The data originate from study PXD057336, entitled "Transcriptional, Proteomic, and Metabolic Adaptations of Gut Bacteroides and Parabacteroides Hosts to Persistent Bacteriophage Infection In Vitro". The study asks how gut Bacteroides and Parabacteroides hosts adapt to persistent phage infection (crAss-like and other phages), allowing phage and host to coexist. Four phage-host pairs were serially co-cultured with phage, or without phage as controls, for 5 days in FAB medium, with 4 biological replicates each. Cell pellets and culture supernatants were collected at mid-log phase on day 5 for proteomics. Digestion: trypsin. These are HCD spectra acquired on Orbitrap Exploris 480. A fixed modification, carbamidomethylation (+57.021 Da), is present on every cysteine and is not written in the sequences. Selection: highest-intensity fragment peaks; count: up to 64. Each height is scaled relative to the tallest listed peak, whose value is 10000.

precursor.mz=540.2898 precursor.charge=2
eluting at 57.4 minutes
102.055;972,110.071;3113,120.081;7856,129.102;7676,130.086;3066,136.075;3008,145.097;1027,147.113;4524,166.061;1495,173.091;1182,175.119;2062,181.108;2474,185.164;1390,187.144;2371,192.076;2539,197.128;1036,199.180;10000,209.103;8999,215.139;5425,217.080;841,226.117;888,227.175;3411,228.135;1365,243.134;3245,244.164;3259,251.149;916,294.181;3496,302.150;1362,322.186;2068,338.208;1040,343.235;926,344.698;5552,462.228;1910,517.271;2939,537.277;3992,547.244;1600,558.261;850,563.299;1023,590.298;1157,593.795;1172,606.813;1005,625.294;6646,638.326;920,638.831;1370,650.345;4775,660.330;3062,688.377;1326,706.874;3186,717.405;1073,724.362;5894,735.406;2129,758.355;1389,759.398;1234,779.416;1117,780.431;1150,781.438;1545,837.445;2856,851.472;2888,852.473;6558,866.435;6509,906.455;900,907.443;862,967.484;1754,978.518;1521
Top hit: ELIVYTEGR
Estimated confidence: very strong
Molecular formula: C48H78N12O16
Calculated mass: 1078.5659 Da
Matched intensity: 19%
Peak annotations:
a1+ 102.055
immonium Y 136.075
y1+ 175.119
a2+ 215.139
b2+ 243.134
b3-H2O+ 338.208
y4+ 462.228
y5+ 625.294
y6+ 724.362
y7+ 837.445